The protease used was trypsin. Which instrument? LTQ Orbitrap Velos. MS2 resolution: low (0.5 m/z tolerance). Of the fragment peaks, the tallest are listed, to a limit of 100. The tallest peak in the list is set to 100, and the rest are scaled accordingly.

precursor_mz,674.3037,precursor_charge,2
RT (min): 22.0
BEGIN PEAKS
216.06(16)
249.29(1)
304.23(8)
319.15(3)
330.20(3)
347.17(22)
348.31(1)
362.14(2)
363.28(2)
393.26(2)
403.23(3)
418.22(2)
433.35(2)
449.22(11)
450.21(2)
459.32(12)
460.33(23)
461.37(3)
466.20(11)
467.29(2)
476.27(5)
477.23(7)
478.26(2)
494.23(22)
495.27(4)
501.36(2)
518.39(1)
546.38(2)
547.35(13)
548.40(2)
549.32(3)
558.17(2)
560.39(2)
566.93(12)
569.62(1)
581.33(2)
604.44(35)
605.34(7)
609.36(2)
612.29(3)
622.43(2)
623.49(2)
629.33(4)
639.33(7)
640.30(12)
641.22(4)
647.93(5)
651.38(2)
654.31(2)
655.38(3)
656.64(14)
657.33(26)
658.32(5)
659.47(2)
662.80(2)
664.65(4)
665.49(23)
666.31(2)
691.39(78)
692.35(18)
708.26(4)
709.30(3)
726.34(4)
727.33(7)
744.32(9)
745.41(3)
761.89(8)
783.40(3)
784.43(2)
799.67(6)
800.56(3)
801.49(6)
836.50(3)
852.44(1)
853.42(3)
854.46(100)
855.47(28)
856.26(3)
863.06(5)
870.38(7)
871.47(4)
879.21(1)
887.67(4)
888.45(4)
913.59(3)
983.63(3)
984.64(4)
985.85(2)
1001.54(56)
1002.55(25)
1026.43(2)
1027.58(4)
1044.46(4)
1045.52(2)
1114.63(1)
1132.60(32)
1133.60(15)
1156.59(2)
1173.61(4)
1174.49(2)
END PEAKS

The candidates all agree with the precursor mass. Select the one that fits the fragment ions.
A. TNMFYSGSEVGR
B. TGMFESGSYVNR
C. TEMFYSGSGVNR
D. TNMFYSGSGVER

D. In terms of matched b and y ions, the counts are 18 for A, 3 for B, 4 for C and 21 for D.

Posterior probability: 99%
Explained peaks:
ion	m/z
b2	216.06
y2	304.23
a3	319.15
b3-NH3	330.20
b3	347.17
y3	403.23
y4	460.33
y4 13C	461.37
a4	466.20
b4-H2O	476.27
b4-NH3	477.23
b4-NH3 13C	478.26
b4	494.23
b4 13C	495.27
y5	547.35
y5 13C	548.40
y10^2	566.93
y6	604.44
y6 13C	605.34
a5	629.33
b5-H2O	639.33
b5-NH3	640.30
b5-NH3 13C	641.22
b5	657.33
b5 13C	658.32
prec-H2O^2	665.49
y7	691.39
y7 13C	692.35
b6-H2O	726.34
b6-NH3	727.33
b6	744.32
b6 13C	745.41
b7-H2O	783.40
b7	801.49
y8-H2O	836.50
y8	854.46
y8 13C	855.47
b8-H2O	870.38
b8	888.45
y9	1001.54
y9 13C	1002.55
b10	1044.46
b10 13C	1045.52
y10	1132.60
y10 13C	1133.60
b11-NH3	1156.59
b11	1173.61
b11 13C	1174.49